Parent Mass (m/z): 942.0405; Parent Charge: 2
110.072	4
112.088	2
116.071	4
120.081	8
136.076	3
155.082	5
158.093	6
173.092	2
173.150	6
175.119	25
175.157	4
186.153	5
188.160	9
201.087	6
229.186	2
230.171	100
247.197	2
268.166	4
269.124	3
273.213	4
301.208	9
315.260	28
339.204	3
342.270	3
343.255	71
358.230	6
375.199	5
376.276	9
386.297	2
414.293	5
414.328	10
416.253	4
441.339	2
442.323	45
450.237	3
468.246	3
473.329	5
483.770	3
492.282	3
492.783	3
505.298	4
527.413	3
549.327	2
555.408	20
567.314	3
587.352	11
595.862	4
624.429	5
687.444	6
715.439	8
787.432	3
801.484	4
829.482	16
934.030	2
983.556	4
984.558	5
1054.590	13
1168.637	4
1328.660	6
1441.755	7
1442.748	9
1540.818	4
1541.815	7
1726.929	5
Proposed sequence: (tmt)-LVLC(cam)NPGLAEVIAER (0.99)
Mods: a TMT 6/10/11-plex tag on the N-terminus and carbamidomethylation on C4
Theoretical neutral mass: 1882.0549 Da
Precursor error: +6.1 ppm
Bond coverage: 10 of 14
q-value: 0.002
Organism: Mus musculus
Neutral mass: 1882.066 Da
Order not shown by the fragments: P6-G7, A9-E10, V11-I12, A13-E14
Annotation:
230.171	whole tag
343.255	b1+
442.323	b2+
315.260	a1+
175.119	y1+
555.408	b3+
829.482	b5+
1054.590	y10+
587.352	y5+
414.328	a2+
1442.748	y13+ isotope
715.439	b4+
1441.755	y13+
1541.815	y14+ isotope
201.087	internal AE
1328.660	y12+
687.444	a4+
158.093	y1-NH3+
155.082	internal PG
375.199	y3+
984.558	b7+ isotope
268.166	internal PGL
1168.637	y11+
983.556	b7+
1540.818	y14+
801.484	a5+
339.204	internal PGLA
527.413	a3+
269.124	internal NPG
468.246	internal PGLAE
567.314	internal PGLAEV
787.432	y7+
112.088	imm R-NH3
173.092	internal AE-CO

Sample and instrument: Source organism: Mus musculus. Experimental condition: strain: C57BL/6 background; material: tibialis anterior muscle; health: mixed: healthy and Duchenne muscular dystrophy models; time: 16 weeks of age; multiplexed genotypes: wild type, mdx, mdx52 (3 mice each); fraction: IEF fraction 56. Peptides were produced with trypsin as the protease. Spectra from Q Exactive, fragmentation method HCD.